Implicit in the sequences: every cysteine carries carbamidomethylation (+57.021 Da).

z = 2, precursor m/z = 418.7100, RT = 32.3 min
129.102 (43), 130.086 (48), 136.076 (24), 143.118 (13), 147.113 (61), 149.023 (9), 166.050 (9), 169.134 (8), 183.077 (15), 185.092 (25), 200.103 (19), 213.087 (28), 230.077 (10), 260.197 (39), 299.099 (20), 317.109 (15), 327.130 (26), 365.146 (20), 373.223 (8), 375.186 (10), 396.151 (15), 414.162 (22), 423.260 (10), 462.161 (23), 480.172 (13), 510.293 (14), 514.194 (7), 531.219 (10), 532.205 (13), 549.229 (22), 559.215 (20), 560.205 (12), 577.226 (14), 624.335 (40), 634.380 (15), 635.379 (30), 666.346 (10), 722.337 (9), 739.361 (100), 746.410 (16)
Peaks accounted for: 147.113 y_1, 260.197 y_2, 423.260 y_3, 510.293 y_4, 624.335 y_5, 739.361 y_6, 213.087 b_2, 327.130 b_3, 414.162 b_4, 577.226 b_5, 129.102 y_1-H2O, 130.086 y_1-NH3, 722.337 y_6-NH3, 396.151 b_4-H2O, 559.215 b_5-H2O, 185.092 a_2, 549.229 a_5, 230.077 int(DN), 299.099 int(DNS-H2O), 317.109 int(DNS), 365.146 int(NSY), 480.172 int(DNSY), 136.076 immonium Y
Suggested sequence: PDNSYIK, near certain, 99%
Mods: none
Formula: C37H57N9O13
Calculated mass: 835.4076 Da
Share of listed intensity explained: 74%
Bond coverage: 6 of 6
Species: Homo sapiens
Precursor neutral mass: 835.405 Da
Residues whose order the peaks leave open: none

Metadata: The sample derives from Homo sapiens. Fragmentation mode: HCD.